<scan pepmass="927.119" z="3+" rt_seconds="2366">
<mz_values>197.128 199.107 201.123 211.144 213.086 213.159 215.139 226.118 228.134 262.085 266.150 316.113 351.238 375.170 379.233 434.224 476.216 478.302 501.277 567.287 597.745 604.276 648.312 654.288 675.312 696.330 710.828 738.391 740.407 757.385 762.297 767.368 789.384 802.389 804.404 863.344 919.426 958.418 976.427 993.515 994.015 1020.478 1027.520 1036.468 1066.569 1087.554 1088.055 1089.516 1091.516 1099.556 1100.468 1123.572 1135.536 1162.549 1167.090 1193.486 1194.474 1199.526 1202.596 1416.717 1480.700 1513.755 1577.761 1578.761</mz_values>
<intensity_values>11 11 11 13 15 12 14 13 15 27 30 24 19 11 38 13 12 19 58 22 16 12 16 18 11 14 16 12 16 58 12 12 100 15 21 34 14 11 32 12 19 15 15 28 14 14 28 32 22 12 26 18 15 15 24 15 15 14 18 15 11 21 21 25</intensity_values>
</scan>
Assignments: 567.287 y5+, 696.330 y6+ +E, 767.368 y7+ +A, 1100.468 y10+ +GM(ox)E, 1199.526 y11+ +V, 1480.700 y14+ +PAI, 1577.761 y15+ +P, 789.384 y15++, 199.107 b2+ +TP, 863.344 b8+, 976.427 b9+ +I, 1089.516 b10+ +I, 1202.596 b11+ +I, 1036.468 y10-CH4SO+, 1135.536 y11-CH4SO+, 1416.717 y14-CH4SO+, 1513.755 y15-CH4SO+, 757.385 y15-CH4SO++, 958.418 b9-H2O+, 266.150 int PPA, 379.233 int IPPA, 478.302 int PPAIV, 1578.761 y15+ M+1
Candidates:
* TPTTEM(ox)ADIIIPPAIVGM(ox)EAEGTAYR | 0.90
Formula: C120H195N29O42S2
Share of listed intensity explained: 47%
Bond coverage: 11 of 25
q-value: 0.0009
Precursor neutral mass: 2778.335 Da
Order taken from the database: T1-P2, T3-D8, P13-I15, G17-E19, G22-R26

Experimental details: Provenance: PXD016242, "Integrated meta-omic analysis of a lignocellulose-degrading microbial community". Conditions of this sample: organism: SEM1b microbial consortium (Ruminiclostridium thermocellum, Coprothermobacter proteolyticus, Methanothermobacter thermautotrophicus and others); material: cells from culture; medium: spruce cellulose medium; time: 18 h. The protease here was trypsin. Data were collected with HCD fragmentation on Q Exactive.